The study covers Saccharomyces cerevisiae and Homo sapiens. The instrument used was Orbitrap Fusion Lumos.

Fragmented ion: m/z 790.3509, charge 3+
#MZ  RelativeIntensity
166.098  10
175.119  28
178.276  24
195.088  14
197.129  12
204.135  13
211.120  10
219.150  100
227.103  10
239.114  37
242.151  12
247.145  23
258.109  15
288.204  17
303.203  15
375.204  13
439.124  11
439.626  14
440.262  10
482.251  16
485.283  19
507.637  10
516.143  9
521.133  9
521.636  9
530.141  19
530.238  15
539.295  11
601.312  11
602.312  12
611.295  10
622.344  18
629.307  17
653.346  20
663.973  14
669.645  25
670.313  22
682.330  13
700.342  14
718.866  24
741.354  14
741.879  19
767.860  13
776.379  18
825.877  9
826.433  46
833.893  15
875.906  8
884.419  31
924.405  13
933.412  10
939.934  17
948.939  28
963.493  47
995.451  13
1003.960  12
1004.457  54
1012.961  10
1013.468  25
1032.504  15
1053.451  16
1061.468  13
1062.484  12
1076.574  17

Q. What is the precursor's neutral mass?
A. Evaluating 3 × (m/z − 1.00728) gives 2368.031 Da.

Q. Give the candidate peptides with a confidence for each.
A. FVQETDDMTQLHGFHQS[+79.9663]LR
Estimated confidence: near certain
Could also be: none in contention

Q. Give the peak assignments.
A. {"y1": 175.119, "y2": 288.204, "y7": 924.405, "y8": 1061.468, "y12++": 767.860, "y15++": 933.412, "b2": 247.145, "b3": 375.204, "y4-H3PO4": 485.283, "y5-H3PO4": 622.344, "y7-H3PO4": 826.433, "y8-H3PO4": 963.493, "y8-H3PO4++": 482.251, "y9-H3PO4": 1076.574, "y11-H3PO4++": 653.346, "y12-H3PO4++": 718.866, "y13-H3PO4++": 776.379, "y14-H3PO4++": 833.893, "y15-H3PO4++": 884.419, "y17-H3PO4++": 1012.961, "y17-NH3++": 1053.451, "a2": 219.150, "internal HG": 195.088, "internal QL": 242.151, "internal QE": 258.109, "y8 isotope": 1062.484}